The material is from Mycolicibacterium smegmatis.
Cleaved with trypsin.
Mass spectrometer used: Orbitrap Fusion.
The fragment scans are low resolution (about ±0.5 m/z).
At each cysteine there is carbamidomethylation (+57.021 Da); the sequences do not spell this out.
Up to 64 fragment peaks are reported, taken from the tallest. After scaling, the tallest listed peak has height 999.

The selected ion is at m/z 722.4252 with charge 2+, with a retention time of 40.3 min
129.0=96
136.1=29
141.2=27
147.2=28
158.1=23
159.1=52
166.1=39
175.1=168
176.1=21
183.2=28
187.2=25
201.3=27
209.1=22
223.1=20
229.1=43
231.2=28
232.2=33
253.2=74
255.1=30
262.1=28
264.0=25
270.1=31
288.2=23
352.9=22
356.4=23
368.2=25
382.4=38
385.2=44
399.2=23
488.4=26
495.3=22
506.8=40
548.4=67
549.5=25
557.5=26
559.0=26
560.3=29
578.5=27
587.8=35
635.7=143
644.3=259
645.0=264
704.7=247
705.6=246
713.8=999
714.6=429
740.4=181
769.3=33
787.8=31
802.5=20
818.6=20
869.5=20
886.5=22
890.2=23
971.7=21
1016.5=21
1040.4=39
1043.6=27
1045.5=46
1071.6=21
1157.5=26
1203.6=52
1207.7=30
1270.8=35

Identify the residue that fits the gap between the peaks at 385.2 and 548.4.
It works out to 163.2, which fits tyrosine (Y) (residue mass 163.1).

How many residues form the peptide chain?
Its length is 11 residues.

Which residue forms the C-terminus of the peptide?
Arginine, i.e. R.

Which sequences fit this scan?
1. LRELIDRYPLR - 99%

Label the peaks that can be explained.
y1 at 175.1; y2 at 288.2; y3 at 385.2; y4 at 548.4; y8 at 1045.5; y9 2+ at 587.8; b3 at 399.2; b6 at 740.4; b10 2+ at 635.7; y1-NH3 at 158.1; y3-NH3 at 368.2; y9-NH3 at 1157.5; b2-NH3 at 253.2; b3-NH3 at 382.4; b4-NH3 at 495.3; precursor-H2O 2+ at 713.8; imm Y at 136.1; y4 iso1 at 549.5